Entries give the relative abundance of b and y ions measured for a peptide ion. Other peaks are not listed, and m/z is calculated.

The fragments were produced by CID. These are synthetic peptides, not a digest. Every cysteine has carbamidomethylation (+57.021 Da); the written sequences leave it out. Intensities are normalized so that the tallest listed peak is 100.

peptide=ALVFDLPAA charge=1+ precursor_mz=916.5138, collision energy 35
371.2289 2 y4
546.2922 10 b5
633.3243 5 y6
659.3763 100 b6
732.3926 3 y7
756.4291 3 b7
827.4662 11 b8

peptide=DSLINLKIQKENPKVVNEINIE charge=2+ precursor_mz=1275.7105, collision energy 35
429.2344 1 b4
543.2773 3 b5
656.3614 9 b6
731.3570 2 y6
747.4197 1 b13^2
763.4147 2 y13^2
784.4564 3 b7
811.4672 1 b14^2
830.4254 3 y7
861.0015 3 b15^2
897.5404 20 b8
910.5356 9 b16^2
929.4938 2 y8
948.0334 4 y16^2
967.5571 5 b17^2
1004.5755 3 y17^2
1025.5990 12 b9
1032.0784 19 b18^2
1057.5887 8 y9
1061.5969 4 y18^2
1088.6205 38 b19^2
1118.1390 6 y19^2
1145.6418 24 b20^2
1153.6940 9 b10
1154.6416 34 y10
1174.6810 4 y20^2
1202.1840 100 b21^2
1218.1970 46 y21^2
1282.7366 5 b11
1396.7794 38 b12
1397.7271 19 y12
1493.8323 4 b13
1525.8220 14 y13
1621.9271 11 b14
1653.8806 8 y14
1720.9956 17 b15
1766.9647 17 y15
1820.0640 18 b16
1895.0597 8 y16
1934.1069 2 b17

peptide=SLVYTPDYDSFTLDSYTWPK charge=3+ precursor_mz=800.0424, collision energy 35
244.1656 18 y2
300.1918 25 b3
430.2449 30 y3
448.7111 4 y7^2
463.2551 62 b4
505.2531 7 y8^2
531.2925 14 y4
555.7769 7 y9^2
564.3028 27 b5
629.3112 5 y10^2
661.3555 4 b6
672.8271 4 y11^2
694.3559 27 y5
730.3406 11 y12^2
776.3825 5 b7
781.3879 30 y6
869.3857 2 y14^2
896.4149 50 y7
917.9122 75 y15^2
939.4458 11 b8
968.4360 45 y16^2
1009.4989 20 y8
1049.9677 100 y17^2
1054.4728 14 b9
1099.5018 66 y18^2
1110.5466 7 y9
1141.5048 11 b10
1156.0439 5 y19^2
1288.5732 5 b11
1389.6208 7 b12